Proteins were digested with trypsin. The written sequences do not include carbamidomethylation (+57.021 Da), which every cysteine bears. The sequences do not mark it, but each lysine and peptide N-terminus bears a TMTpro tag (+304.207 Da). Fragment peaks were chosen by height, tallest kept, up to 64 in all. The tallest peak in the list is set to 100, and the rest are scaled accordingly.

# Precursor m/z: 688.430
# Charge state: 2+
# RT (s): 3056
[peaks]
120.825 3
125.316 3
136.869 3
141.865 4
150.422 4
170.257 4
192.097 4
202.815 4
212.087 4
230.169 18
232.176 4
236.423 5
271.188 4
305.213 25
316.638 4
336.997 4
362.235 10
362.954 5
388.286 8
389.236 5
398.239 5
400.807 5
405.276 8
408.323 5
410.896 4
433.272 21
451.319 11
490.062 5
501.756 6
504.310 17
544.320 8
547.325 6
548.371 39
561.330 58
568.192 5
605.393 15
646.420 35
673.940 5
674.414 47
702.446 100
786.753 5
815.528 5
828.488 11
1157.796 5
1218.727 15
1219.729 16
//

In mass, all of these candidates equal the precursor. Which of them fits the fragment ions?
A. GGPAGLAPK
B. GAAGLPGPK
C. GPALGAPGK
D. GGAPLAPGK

B, sequence GAAGLPGPK.

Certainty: 0.99
What each peak is:
- y1, 451.32
- y2, 548.37
- y3, 605.39
- y4, 702.45
- y5, 815.53
- b1, 362.24
- b2, 433.27
- b3, 504.31
- b4, 561.33
- b5, 674.41
- b7, 828.49
- a2, 405.28
- a5, 646.42
- whole tag, 305.21